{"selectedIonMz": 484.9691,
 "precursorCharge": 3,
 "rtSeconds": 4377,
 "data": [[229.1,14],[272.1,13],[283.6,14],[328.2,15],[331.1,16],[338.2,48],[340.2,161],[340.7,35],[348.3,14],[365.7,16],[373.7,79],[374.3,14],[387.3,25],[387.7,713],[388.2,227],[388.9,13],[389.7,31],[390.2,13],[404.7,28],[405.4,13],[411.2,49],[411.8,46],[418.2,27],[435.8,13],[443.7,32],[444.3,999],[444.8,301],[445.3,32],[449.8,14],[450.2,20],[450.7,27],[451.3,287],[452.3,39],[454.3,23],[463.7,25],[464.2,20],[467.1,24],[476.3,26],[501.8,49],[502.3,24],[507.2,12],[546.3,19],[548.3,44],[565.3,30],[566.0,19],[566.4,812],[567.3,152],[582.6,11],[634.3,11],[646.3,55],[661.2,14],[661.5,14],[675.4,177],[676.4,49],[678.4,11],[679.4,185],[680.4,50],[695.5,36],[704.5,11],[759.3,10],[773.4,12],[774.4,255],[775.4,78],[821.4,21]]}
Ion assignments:
y1 451.3
y2 566.4
y3 679.4
y3++ 340.2
y4++ 389.7
y5++ 454.3
b1 418.2
b3 675.4
b4 774.4
b4++ 387.7
b5++ 444.3
b6++ 501.8
y2-H2O 548.3
y1 iso1 452.3
y2 iso1 567.3
b3 iso1 676.4
y3 iso1 680.4
b4 iso1 775.4
Top hit: (+304.21)-IQEVLDK(+304.21), probability 99%
Modified residues: a TMTpro tag on the N-terminus and a TMTpro tag on K7; Molecular formula: C53[13C]14H115N11[15N]4O19; Theoretical neutral mass: 1451.8845 Da; Intensity explained: 73%; Backbone bonds with an ion: 6 of 6; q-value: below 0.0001; Protein: Ribonuclease J (rnj, A0A291QGQ4); Taxon: Streptomyces formicae; Neutral mass: 1451.885 Da; Residues whose order the peaks leave open: none

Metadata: Sample organism: Streptomyces formicae. Experimental condition: material: whole-cell biomass; medium: SFM agar; time: 5 days growth. Digestion: trypsin. Acquired on Orbitrap Eclipse with CID. Low-resolution MS/MS; allow 0.5 m/z on fragment masses.